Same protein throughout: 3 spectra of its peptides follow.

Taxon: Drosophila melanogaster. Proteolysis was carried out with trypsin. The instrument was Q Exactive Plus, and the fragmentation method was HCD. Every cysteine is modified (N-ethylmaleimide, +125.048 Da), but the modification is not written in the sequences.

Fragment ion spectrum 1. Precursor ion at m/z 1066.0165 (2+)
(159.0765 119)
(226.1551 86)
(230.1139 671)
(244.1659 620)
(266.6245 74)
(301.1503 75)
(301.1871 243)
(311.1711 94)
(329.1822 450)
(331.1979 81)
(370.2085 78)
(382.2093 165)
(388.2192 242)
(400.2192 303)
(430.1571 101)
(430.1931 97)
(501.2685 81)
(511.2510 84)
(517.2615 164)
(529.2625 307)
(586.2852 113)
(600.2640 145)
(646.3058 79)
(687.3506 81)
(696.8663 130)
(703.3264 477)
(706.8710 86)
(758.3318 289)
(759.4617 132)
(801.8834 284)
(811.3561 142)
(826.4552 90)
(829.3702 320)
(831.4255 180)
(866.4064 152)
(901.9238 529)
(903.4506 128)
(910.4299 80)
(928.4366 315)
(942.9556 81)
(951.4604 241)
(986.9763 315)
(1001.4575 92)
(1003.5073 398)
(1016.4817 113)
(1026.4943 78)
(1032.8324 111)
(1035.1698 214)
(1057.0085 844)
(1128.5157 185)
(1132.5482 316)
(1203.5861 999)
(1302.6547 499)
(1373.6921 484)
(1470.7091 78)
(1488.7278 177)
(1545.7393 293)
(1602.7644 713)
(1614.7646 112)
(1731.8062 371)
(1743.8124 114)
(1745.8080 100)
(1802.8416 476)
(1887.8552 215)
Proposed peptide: SAAVAEGGDAVAETAKGEEGSPK
Confidence in the match: 0.99
Fragment matches: 1203.59 -> y12, 1057.01 -> parent-H2O^2+, 1602.76 -> y17, 230.11 -> b3, 244.17 -> y2, 901.92 -> y19^2+, 1302.65 -> y13, 1373.69 -> y14, 703.33 -> y7, 1802.84 -> y19, 329.18 -> b4, 1003.51 -> y10, 1731.81 -> y18, 829.37 -> b10, 1132.55 -> y11, 986.98 -> y21^2+, 928.44 -> b11, 529.26 -> b6, 400.22 -> b5, 1545.74 -> y16, 758.33 -> b9, 801.88 -> y17^2+, 301.19 -> a4, 388.22 -> y4, 951.46 -> y20^2+, 1887.86 -> b21, 1128.52 -> b13, 831.43 -> y8, 1488.73 -> y15, 382.21 -> b5-H2O, 517.26 -> y5, 866.41 -> y18^2+, 811.36 -> b10-H2O, 159.08 -> b2, 1743.81 -> b19, 586.29 -> b7, 1614.76 -> b18, 311.17 -> b4-H2O, 226.16 -> y2-H2O, 511.25 -> b6-H2O, 331.20 -> y3, 687.35 -> y14^2+, 501.27 -> a6, 910.43 -> b11-H2O, 646.31 -> y6, 1470.71 -> y15-H2O, 370.21 -> y4-H2O

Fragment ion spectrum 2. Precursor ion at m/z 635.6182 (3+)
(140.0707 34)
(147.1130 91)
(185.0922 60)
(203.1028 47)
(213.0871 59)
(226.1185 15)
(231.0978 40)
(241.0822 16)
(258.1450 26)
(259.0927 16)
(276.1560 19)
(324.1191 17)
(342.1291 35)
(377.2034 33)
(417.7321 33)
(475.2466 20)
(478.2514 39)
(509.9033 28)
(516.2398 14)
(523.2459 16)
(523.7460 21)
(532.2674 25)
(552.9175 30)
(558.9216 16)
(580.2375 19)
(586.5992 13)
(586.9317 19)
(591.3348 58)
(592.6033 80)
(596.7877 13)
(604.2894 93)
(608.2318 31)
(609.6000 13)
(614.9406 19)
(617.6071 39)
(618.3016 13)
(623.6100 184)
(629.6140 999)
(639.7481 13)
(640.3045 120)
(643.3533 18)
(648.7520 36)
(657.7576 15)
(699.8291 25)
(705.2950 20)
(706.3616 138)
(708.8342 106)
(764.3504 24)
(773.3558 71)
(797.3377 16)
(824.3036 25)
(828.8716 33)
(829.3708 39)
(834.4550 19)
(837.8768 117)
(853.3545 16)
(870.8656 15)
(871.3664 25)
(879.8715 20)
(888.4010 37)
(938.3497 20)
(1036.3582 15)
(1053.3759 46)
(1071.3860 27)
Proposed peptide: ETEEHSENDKDLTTEK
Confidence in the match: 0.99
Fragment matches: 629.61 -> parent-H2O^3+, 706.36 -> y6, 640.30 -> y11^2+, 837.88 -> y14^2+, 708.83 -> y12^2+, 147.11 -> y1, 592.60 -> y15^3+, 773.36 -> y13^2+, 213.09 -> b2-H2O, 591.33 -> y5, 203.10 -> a2, 1053.38 -> b9-H2O, 231.10 -> b2, 478.25 -> y4, 829.37 -> y14-NH3^2+, 888.40 -> y15^2+, 648.75 -> b11-H2O^2+, 342.13 -> b3-H2O, 377.20 -> y3, 417.73 -> y7^2+, 828.87 -> y14-H2O^2+, 608.23 -> b5-H2O, 1071.39 -> b9, 258.15 -> y2-H2O, 824.30 -> b7-H2O, 871.37 -> b15-H2O^2+ M+1, 699.83 -> y12-H2O^2+, 532.27 -> y9^2+, 764.35 -> y13-H2O^2+, 705.30 -> b12-H2O^2+, 938.35 -> b8-H2O, 475.25 -> y8^2+, 879.87 -> b15^2+, 276.16 -> y2, 834.46 -> y7, 558.92 -> y14^3+, 259.09 -> int(EE), 241.08 -> int(EE-H2O), 870.87 -> b15-H2O^2+, 657.76 -> b11^2+, 596.79 -> y10^2+

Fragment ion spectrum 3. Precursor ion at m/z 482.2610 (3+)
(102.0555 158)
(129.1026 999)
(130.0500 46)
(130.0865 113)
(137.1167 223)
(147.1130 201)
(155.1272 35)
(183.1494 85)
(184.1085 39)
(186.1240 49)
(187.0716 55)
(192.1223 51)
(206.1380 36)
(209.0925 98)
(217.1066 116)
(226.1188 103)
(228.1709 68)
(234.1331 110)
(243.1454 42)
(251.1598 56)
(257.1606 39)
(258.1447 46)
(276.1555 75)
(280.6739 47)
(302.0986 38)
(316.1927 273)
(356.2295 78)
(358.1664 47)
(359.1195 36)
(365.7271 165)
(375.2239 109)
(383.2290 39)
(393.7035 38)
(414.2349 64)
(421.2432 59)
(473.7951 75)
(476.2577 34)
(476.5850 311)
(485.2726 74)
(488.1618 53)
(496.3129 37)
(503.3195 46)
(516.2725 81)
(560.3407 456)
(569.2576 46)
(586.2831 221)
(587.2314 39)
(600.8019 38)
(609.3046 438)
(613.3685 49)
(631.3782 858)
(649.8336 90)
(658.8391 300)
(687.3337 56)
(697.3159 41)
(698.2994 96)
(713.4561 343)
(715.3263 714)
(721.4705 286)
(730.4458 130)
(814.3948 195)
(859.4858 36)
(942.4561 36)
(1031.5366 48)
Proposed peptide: KVGEGDEVAGKVEK
Confidence in the match: 0.99
Fragment matches: 129.10 -> y1-H2O, 631.38 -> y6, 715.33 -> b7, 560.34 -> y5, 609.30 -> y12^2+, 476.59 -> parent-NH3^3+, 658.84 -> y13^2+, 316.19 -> y6^2+, 586.28 -> b6, 147.11 -> y1, 814.39 -> b8, 365.73 -> y7^2+, 102.06 -> imm. E, 730.45 -> y7, 130.09 -> y1-NH3, 375.22 -> y3, 698.30 -> b7-NH3, 649.83 -> b13^2+, 516.27 -> y10^2+, 356.23 -> int(VAGK), 276.16 -> y2, 228.17 -> b2, 414.23 -> b4, 421.24 -> y8-H2O^2+, 687.33 -> a7, 187.07 -> int(GE), 186.12 -> int(GK), 613.37 -> y6-H2O, 1031.54 -> y10, 280.67 -> y5^2+, 358.17 -> b7^2+, 503.32 -> y4, 258.14 -> y2-H2O, 569.26 -> b6-NH3, 697.32 -> b7-H2O, 257.16 -> int(AGK), 302.10 -> int(EGD), 359.12 -> int(GEGD), 859.49 -> y8, 942.46 -> b10, 476.26 -> parent-H2O^3+

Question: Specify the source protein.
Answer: A-kinase anchor protein 200 (Akap200, Q9VLL3).

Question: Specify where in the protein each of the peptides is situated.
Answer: KVGEGDEVAGKVEK (18-31), ETEEHSENDKDLTTEK (64-79), SAAVAEGGDAVAETAKGEEGSPK (80-102).

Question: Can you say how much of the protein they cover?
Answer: In residues: 53 of 753, or 7%.